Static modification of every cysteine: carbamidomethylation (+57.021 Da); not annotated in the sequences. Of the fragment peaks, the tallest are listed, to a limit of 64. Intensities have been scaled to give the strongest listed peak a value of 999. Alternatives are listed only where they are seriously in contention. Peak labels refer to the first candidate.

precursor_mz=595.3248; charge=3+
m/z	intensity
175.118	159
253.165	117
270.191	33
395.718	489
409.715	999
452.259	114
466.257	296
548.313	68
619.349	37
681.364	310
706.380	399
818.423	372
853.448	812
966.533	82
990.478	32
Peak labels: 175.118 [y1]; 548.313 [y5]; 619.349 [y6]; 706.380 [y7]; 853.448 [y8]; 966.533 [y9]; 270.191 [b2]; 681.364 [b6]; 818.423 [b7]; 409.715 [b7(2+)]; 466.257 [b8(2+)]; 253.165 [b2-NH3]
Proposed peptide: IRPGQEHIFSASTGKR
Confidence: 0.99
Modifications: none
Chemical formula: C77H126N26O23
Monoisotopic mass: 1782.9489 Da
Error: +2.0 ppm
Intensity explained: 85%
Backbone bonds with an ion: 8 of 15
Measured neutral mass: 1782.953 Da
Order not fixed by the main ion series: I1-R2, P3-E6, S12-K15

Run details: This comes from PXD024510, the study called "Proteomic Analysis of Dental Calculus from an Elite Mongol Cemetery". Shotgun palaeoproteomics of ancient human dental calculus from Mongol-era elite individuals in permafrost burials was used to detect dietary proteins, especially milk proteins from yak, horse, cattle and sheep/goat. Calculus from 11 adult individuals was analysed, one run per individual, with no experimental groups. Recorded for this sample: organism: Homo sapiens; material: dental calculus (archaeological); extract: SP3 protein extraction, trypsin digest. Cleavage enzyme: trypsin.